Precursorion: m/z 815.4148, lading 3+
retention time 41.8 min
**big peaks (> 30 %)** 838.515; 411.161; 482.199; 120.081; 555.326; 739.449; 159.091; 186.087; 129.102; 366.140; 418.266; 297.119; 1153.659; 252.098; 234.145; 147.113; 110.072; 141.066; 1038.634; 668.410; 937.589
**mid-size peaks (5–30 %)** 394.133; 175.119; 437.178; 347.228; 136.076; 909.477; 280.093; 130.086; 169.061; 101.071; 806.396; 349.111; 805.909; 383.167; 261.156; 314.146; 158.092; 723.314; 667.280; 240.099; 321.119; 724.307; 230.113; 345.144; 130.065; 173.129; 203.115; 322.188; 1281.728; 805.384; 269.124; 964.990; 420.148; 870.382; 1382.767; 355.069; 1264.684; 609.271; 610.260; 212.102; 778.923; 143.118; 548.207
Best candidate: [Carbamidomethyl]-QQNAQGGFSSTQDTVVALHALSK
P(correct): 45%
Fragment assignments: imm Q = 101.071 | imm H = 110.072 | imm F = 120.081 | y1-H2O = 129.102 | y1-NH3 = 130.086 | y1 = 147.113 | a1 = 158.092 | b1 = 186.087 | TQ-H2O internal = 212.102 | TQ internal = 230.113 | y2 = 234.145 | b2-NH3 = 297.119 | b2 = 314.146 | ALH internal = 322.188 | TQD internal = 345.144 | y3 = 347.228 | b3-NH3 = 411.161 | y4 = 418.266 | b4-NH3 = 482.199 | y5 = 555.326 | b5-H2O = 609.271 | b5-NH3 = 610.260 | b6-NH3 = 667.280 | y6 = 668.410 | b7-H2O = 723.314 | b7-NH3 = 724.307 | y7 = 739.449 | y15 2+ = 778.923 | y8 = 838.515 | b8-H2O = 870.382 | y18 2+ = 909.477 | y9 = 937.589 | y19-NH3 2+ = 964.990 | y10 = 1038.634 | y11 = 1153.659 | y12-NH3 = 1264.684 | y12 = 1281.728 | y13 = 1382.767

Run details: The sample was digested using trypsin. Data were collected on Q Exactive HF-X.